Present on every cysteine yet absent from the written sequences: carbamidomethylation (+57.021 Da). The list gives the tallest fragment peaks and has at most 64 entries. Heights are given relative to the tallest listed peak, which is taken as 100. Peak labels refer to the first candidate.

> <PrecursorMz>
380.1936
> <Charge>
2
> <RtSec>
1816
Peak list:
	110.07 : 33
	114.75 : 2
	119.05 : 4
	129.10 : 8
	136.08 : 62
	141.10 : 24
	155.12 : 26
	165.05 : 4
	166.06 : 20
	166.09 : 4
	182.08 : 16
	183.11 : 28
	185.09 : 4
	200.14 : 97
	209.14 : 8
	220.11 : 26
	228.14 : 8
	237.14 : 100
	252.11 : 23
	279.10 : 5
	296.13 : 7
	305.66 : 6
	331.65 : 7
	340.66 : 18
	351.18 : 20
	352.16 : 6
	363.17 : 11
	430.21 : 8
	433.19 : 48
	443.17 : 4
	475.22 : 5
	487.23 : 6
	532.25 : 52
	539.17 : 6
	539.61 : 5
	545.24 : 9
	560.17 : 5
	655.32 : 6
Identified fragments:
| m/z | ion |
|---|---|
| 182.08 | y1 +Y |
| 296.13 | y2 +N |
| 433.19 | y3 +H |
| 532.25 | y4 +V |
| 228.14 | b2 +NI |
| 279.10 | y2-NH3 |
| 200.14 | a2 |
| 209.14 | VH-CO internal |
| 237.14 | VH internal |
| 252.11 | HN internal |
| 351.18 | VHN internal |
| 110.07 | immonium H |
| 136.08 | immonium Y |
Ranked matches:
1. NIVHNY, probable
Formula: C34H50N10O10
Calculated monoisotopic mass: 758.3711 Da
Mass error: +2.0 ppm
Measured neutral mass: 758.373 Da
Residues the ladder does not order: N1-I2

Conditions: The sample derives from Homo sapiens. Fragmentation used: HCD.